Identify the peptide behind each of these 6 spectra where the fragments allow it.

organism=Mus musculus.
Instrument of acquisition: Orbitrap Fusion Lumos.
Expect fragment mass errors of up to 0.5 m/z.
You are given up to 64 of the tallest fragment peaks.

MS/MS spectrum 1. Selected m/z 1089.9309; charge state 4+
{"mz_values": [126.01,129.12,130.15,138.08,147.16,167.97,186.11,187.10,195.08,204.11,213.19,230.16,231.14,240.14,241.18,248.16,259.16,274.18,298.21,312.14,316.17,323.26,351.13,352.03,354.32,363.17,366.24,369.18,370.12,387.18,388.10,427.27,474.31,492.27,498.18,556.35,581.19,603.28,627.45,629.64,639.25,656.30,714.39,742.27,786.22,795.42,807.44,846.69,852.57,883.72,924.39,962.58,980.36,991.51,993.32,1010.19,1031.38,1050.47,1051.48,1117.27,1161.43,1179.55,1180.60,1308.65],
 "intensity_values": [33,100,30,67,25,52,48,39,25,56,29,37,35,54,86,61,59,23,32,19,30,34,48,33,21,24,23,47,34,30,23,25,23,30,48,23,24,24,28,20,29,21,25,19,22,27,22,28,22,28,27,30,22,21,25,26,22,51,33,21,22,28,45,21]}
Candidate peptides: not identified

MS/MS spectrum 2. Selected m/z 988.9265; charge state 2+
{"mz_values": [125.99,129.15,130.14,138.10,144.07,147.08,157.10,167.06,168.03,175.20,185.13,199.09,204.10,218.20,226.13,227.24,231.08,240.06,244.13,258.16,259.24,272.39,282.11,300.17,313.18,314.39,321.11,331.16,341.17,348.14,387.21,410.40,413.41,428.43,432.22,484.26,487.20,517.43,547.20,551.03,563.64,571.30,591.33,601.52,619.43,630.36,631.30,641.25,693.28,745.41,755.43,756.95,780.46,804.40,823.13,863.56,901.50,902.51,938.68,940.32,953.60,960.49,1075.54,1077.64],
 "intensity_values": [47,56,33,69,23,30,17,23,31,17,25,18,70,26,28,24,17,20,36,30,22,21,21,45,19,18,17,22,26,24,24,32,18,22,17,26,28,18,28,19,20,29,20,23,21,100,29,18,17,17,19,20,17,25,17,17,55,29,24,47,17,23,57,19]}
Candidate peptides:
- KDS[Phospho]FSQESSPSSPSDLAK - 70%
- KDSFS[Phospho]QESSPSSPSDLAK - 25%
Localization is not certain.
Fragment assignments (first sequence): y1+ = 147.08, y2+ = 218.20, y3+ = 331.16, y6+ = 630.36, y9+ = 901.50, y11+ = 1075.54, b2+ = 244.13, y1-H2O+ = 129.15, b2-H2O+ = 226.13, b3-H3PO4+ = 313.18, b5-H3PO4+ = 547.20, y8+ or b7-H3PO4+ = 804.40, precursor-H3PO4++ = 940.32, y6+ 13C = 631.30, y9+ 13C = 902.51

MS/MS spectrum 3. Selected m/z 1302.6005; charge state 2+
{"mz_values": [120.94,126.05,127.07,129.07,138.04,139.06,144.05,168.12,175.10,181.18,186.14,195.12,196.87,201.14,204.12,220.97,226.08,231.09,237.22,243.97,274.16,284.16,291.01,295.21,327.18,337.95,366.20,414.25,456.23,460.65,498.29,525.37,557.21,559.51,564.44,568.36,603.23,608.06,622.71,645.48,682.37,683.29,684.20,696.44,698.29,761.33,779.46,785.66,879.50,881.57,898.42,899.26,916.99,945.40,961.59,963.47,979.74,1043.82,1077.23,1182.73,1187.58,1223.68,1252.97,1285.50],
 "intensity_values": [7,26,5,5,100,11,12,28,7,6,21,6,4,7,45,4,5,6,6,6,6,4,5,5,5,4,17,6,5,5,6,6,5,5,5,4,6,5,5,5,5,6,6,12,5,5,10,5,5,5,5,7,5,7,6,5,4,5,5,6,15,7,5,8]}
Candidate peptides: no peptide assigned

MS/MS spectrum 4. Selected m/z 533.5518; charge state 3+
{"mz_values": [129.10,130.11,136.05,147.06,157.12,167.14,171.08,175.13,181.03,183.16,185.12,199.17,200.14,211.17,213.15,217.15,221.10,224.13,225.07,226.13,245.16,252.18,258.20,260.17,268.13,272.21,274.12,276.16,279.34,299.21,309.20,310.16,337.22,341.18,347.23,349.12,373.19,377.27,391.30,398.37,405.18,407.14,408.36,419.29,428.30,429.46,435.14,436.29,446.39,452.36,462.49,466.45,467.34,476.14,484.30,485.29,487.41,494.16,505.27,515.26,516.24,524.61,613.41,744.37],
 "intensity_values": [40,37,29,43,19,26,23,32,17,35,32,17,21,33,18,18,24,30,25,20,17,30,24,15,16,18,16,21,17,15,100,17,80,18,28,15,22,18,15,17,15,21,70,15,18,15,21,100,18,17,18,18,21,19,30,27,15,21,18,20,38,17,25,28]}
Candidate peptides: no peptide assigned

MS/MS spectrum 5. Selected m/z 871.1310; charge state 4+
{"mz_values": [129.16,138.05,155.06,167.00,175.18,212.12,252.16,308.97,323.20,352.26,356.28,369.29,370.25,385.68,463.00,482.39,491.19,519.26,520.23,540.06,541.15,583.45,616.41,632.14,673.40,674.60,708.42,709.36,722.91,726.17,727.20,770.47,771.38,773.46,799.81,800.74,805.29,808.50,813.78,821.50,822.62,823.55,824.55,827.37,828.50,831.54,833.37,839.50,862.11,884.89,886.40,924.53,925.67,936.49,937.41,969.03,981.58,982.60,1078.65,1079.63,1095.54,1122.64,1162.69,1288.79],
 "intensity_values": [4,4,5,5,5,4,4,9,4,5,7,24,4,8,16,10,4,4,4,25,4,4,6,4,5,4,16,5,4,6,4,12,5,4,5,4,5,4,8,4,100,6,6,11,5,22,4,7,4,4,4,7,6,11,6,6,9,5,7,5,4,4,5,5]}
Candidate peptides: unknown

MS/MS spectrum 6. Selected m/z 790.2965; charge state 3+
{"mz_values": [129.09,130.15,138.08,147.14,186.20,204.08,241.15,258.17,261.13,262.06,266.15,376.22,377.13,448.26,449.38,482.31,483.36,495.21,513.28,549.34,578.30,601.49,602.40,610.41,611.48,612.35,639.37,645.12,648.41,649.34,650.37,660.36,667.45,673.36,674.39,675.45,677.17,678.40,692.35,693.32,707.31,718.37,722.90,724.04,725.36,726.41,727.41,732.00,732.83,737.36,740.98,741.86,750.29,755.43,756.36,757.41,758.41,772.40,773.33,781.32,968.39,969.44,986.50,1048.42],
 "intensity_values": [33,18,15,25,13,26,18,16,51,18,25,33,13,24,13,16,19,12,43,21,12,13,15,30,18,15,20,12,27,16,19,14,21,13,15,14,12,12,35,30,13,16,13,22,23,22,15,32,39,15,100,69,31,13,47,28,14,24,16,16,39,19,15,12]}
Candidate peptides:
- HQSEQGNQGQESDS[Phospho]EAEGEDK - 65%
- HQSEQGNQGQES[Phospho]DSEAEGEDK - 35%
Localization is not certain.
Fragment assignments (first sequence): y1+ = 147.14, y4+ = 448.26, y6+ = 648.41, b2+ = 266.15, b4+ = 482.31, b5+ = 610.41, b6+ = 667.45, b7+ = 781.32, y1-H2O+ = 129.09, b6-NH3+ = 650.37